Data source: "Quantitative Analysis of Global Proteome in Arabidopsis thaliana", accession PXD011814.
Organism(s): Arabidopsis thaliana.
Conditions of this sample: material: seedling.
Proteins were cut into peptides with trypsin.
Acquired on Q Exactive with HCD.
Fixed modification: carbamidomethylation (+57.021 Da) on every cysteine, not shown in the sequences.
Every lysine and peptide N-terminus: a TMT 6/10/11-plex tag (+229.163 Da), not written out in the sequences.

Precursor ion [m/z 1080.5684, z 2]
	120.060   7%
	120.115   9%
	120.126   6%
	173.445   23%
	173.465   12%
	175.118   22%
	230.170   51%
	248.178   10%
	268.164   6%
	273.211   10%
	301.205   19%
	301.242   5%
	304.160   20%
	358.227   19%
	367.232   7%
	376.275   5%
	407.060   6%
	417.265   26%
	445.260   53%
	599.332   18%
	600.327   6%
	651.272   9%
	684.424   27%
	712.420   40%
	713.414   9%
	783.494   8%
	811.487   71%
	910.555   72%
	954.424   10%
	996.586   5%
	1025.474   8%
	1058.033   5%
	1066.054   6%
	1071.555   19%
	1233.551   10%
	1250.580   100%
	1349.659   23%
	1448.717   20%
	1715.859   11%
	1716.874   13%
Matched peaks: 175.118 = y1 | 304.160 = y2 | 651.272 = y5 | 954.424 = y8 | 1025.474 = y9 | 1250.580 = y11 | 1349.659 = y12 | 1448.717 = y13 | 1715.859 = y16 | 301.205 = b1 | 358.227 = b2 | 445.260 = b3 | 599.332 = b5 | 712.420 = b6 | 811.487 = b7 | 910.555 = b8 | 1233.551 = y11-NH3 | 273.211 = a1 | 417.265 = a3 | 684.424 = a6 | 783.494 = a7 | 1071.555 = prec-H2O 2+ | 268.164 = int PGI | 367.232 = int PGIV | 230.170 = intact tag | 1716.874 = y16 isotope
Sequences that fit:
1. AGSPGIVVPQAGFVSMEER [high]
PTMs: only the fixed ones
Formula: C92[13C]4H155N24[15N]O29S
Theoretical neutral mass: 2159.1248 Da
Intensity explained: 86%
Backbone bonds with an ion: 12 of 18
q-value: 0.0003